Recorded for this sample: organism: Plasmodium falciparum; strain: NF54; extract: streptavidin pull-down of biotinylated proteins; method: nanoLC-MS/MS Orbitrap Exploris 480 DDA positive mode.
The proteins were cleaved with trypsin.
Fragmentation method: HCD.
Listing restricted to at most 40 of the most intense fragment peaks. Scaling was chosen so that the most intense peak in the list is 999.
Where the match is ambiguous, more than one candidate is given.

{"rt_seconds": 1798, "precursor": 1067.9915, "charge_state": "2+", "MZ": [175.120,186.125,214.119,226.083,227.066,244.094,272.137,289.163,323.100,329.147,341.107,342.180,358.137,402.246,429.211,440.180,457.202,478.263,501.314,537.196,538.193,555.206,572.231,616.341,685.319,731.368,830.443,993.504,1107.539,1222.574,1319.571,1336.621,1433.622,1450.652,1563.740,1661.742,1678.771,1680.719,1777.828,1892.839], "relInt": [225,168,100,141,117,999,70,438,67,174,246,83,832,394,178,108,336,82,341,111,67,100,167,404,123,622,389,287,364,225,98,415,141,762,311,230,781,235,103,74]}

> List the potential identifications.
DQNVDLNNDNYVDDVINR
P(correct): 99%

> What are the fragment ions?
y1 175.12
int(NV-CO) 186.13
int(NV) 214.12
b2-H2O 226.08
b2-NH3 227.07
b2 244.09
y2-NH3 272.14
y2 289.16
int(NVD) 329.15
b3-NH3 341.11
int(QNV) 342.18
b3 358.14
y3 402.25
a4 429.21
b4-NH3 440.18
b4 457.20
y4 501.31
b5-NH3 555.21
b5 572.23
y5 616.34
b6 685.32
y6 731.37
y7 830.44
y8 993.50
y9 1107.54
y10 1222.57
y11-NH3 1319.57
y11 1336.62
y12-NH3 1433.62
y12 1450.65
y13 1563.74
y14-NH3 1661.74
y14 1678.77
y15 1777.83

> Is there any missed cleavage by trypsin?
No, none.

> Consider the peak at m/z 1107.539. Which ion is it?
The peak at m/z 1107.539 belongs to y9, i.e. the last 9 residues (NYVDDVINR), charge 1+.

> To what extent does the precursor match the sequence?
m/z calculated: 1067.9854. Resulting error: +5.7 ppm.

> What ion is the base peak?
m/z: 244.094 | Ion: b2 | Description: the first 2 residues (DQ), charge 1+